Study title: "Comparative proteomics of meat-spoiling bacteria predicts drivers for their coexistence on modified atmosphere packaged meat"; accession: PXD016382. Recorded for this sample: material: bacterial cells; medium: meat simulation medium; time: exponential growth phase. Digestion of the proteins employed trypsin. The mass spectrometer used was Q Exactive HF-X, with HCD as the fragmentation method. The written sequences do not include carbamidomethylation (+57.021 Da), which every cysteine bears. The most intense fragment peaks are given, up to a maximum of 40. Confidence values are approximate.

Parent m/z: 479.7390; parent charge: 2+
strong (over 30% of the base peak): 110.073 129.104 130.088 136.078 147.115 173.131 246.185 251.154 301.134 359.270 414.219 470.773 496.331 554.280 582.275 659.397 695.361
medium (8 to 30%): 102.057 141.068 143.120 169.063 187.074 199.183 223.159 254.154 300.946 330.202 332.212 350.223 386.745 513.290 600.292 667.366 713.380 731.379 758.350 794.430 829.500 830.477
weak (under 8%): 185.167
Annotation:
147.115 y1
758.350 y6
130.088 y1-17
173.131 a2
136.078 imm. Y
Shortlist:
1. SIYEMTSK | 0.90
Modified residues: none
Monoisotopic mass: 957.4477 Da
Mass error: +16.4 ppm
Intensity explained: 24%
Cleavages seen: 2 of 7
Order not shown by the fragments: S1-I2, Y3-S7